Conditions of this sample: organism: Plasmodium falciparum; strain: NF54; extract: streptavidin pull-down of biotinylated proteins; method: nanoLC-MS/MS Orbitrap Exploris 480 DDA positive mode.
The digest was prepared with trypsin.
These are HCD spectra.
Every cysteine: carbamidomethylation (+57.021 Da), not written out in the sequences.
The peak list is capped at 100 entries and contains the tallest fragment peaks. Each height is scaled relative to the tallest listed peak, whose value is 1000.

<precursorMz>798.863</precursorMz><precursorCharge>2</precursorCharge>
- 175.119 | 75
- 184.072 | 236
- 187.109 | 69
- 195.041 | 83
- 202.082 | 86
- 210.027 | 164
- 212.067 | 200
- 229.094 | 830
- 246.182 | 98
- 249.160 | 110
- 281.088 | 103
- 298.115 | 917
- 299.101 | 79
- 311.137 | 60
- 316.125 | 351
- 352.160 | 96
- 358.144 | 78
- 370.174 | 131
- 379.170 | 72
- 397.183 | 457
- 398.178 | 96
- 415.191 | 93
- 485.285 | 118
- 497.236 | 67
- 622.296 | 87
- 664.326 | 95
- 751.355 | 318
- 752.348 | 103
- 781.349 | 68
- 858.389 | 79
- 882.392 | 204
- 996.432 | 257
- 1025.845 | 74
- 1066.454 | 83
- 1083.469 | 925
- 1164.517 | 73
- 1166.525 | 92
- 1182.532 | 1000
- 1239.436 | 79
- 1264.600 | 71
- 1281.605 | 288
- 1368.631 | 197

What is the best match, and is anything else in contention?
NNSVVSNMSSSDEVK [99%]

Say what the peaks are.
246.182  y2 +VK
664.326  y6
751.355  y7 +S
882.392  y8 +M
996.432  y9 +N
1083.469  y10 +S
1182.532  y11 +V
1281.605  y12 +V
1368.631  y13 +S
229.094  b2 +NN
316.125  b3 +S
415.191  b4 +V
1066.454  y10-NH3
1164.517  y11-H2O
212.067  b2-NH3
298.115  b3-H2O
299.101  b3-NH3
397.183  b4-H2O
497.236  b5-NH3
184.072  int NS-H2O
187.109  int SV
202.082  int NS

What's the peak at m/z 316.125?
Peak at m/z 316.125, assigned b3: the first 3 residues (NNS), charge 1+.

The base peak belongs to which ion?
That's y11 at m/z 1182.532, in other words the last 11 residues (VSNMSSSDEVK), charge 1+.

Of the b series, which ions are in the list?
b2, b3 and b4.